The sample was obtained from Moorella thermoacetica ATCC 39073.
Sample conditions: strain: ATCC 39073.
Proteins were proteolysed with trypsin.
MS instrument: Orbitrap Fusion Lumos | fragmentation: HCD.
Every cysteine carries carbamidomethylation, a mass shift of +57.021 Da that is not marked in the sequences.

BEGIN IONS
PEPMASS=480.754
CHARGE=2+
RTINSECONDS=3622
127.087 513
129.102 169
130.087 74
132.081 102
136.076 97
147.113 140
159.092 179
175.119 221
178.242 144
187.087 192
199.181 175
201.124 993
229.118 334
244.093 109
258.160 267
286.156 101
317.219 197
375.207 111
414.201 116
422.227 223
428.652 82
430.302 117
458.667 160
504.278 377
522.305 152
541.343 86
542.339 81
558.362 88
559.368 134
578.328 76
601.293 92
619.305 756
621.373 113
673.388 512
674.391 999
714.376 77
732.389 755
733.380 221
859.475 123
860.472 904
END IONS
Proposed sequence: DLLDTVER
Chance of being right: 0.99
Modified residues: none
Formula: C40H69N11O16
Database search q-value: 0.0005
Precursor neutral mass: 959.493 Da
Interpreted peaks: 175.119 -> y1, 504.278 -> y4, 619.305 -> y5, 732.389 -> y6, 229.118 -> b2, 601.293 -> y5-H2O, 714.376 -> y6-H2O, 201.124 -> a2
Apparently also in the isolation window: VWDQLGLK (2+, m/z 479.77): 147.113 -> y1, 286.156 -> b2, 317.219 -> y3, 430.302 -> y4, 558.362 -> y5, 673.388 -> y6